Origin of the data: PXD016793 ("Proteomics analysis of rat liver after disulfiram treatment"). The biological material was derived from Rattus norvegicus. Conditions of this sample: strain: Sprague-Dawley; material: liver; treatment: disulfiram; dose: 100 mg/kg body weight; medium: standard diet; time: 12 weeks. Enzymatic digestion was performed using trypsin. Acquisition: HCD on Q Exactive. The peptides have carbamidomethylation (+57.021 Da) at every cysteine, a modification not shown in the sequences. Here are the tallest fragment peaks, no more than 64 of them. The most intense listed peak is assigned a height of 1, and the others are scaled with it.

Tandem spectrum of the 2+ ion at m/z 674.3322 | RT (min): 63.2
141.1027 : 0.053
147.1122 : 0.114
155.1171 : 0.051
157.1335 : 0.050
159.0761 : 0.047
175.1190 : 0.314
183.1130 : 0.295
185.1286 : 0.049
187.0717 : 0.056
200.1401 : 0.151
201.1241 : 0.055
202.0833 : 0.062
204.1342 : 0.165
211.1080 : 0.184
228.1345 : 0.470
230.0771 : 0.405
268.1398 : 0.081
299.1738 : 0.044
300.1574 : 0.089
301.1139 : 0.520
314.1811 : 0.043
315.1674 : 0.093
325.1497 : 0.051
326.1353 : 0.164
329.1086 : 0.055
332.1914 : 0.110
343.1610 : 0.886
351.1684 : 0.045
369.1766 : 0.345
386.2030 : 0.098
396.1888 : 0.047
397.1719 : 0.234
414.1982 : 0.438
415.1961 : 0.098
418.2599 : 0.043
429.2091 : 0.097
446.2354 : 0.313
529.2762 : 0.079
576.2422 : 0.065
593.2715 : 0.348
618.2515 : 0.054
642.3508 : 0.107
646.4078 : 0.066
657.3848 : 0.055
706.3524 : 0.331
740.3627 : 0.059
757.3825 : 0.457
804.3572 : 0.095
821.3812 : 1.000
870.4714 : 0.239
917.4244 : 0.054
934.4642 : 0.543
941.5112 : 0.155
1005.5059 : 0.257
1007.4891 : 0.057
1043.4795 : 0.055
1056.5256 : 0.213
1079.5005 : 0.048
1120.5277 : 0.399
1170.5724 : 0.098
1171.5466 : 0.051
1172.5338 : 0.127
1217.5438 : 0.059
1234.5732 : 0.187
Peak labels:
ion	m/z
y1 +K	147.11
y2 +G	204.13
y3 +Q	332.19
y4 +N	446.24
y5 +M[Oxidation]	593.27
y6 +L	706.35
y7 +D	821.38
y8 +I	934.46
y9 +A	1005.51
y10 +D	1120.53
y11 +N	1234.57
b2 +IN	228.13
b3 +D	343.16
b4 +A	414.20
y3-H2O	314.18
y4-NH3	429.21
y5-CH4SO	529.28
y5-NH3	576.24
y7-CH4SO	757.38
y7-NH3	804.36
y8-CH4SO	870.47
y10-CH4SO	1056.53
y11-CH4SO	1170.57
y11-NH3	1217.54
b2-NH3	211.11
b3-H2O	325.15
b3-NH3	326.14
b4-H2O	396.19
b4-NH3	397.17
a2	200.14
a3	315.17
a4	386.20
internal AI-CO	157.13
internal DA-CO	159.08
internal AI	185.13
internal DA	187.07
internal ND-CO	202.08
internal ND	230.08
internal DAI	300.16
internal NDA	301.11
Candidates, best first:
#1 INDAIDLM[Oxidation]NQGK: almost certain, 99%
PTMs: oxidation on M8; Precursor error: -0.1 ppm; Explained intensity: 80%; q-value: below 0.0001; Taxon: Rattus norvegicus; Measured neutral mass: 1346.650 Da; Order not fixed by the main ion series: none